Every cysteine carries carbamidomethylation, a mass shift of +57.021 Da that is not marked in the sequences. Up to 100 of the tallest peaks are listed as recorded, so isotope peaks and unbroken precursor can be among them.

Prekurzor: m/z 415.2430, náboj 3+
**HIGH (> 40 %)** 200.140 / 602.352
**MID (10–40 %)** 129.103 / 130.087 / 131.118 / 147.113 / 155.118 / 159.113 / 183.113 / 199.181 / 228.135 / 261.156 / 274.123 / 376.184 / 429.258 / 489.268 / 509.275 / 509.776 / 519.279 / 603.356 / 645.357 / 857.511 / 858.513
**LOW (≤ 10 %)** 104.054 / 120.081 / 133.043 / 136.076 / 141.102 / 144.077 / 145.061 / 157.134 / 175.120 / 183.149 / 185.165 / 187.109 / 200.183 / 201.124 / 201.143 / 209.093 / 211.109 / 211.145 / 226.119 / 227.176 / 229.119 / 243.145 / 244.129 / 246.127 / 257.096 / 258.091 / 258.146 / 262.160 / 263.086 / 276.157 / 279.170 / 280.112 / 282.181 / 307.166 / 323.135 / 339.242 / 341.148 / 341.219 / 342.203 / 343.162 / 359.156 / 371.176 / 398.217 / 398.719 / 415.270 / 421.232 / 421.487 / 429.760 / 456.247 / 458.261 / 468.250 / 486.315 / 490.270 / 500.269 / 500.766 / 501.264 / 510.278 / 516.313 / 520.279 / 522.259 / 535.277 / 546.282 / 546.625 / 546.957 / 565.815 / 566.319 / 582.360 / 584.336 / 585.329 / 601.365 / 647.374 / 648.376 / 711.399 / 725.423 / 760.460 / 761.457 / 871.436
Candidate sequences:
1. IICPLKGSVEK: confident
Modified residues: only the fixed ones
Molecular formula: C55H98N14O16S
Theoretical neutral mass: 1242.7006 Da
Precursor mass error: +5.3 ppm
Share of listed intensity explained: 38%
Backbone bonds with an ion: 8 of 10
Protein match: Gametocyte surface protein P230 (PFS230, P68874)
Protein positions: 624-634
Taxon: Plasmodium falciparum
Residues whose order the peaks leave open: G7-V9
Explained peaks:
y1-H2O	129.103
y1-NH3	130.087
immonium C(cam)	133.043
y1	147.113
a2	199.181
a2+i	200.183
internal-GSV-H2O	226.119
b2	227.176
internal-GSV	244.129
y2-H2O	258.146
y2	276.157
internal-PLK	339.242
internal-ICP	371.176
y8(2+)	429.258
y8(2+)+i	429.760
y9-H2O(2+)	500.269
y9-NH3(2+)	500.766
y9-NH3(2+)+i	501.264
y9(2+)	509.275
y9(2+)+i	509.776
y9(2+)+2i	510.278
y5	519.279
y5+i	520.279
y10(2+)	565.815
y10(2+)+i	566.319
internal-PLKGSV	582.360
y6	647.374
y6+i	648.376
y7	760.460
y7+i	761.457
y8	857.511
y8+i	858.513

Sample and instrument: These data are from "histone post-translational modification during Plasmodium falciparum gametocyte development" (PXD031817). Sample organism: Plasmodium falciparum 3D7. Sample details: strain: 3D7; material: gametocytes; extract: acid-extracted histones, in-gel digest. Enzyme used for proteolysis: trypsin. Acquisition instrument: Q Exactive Plus.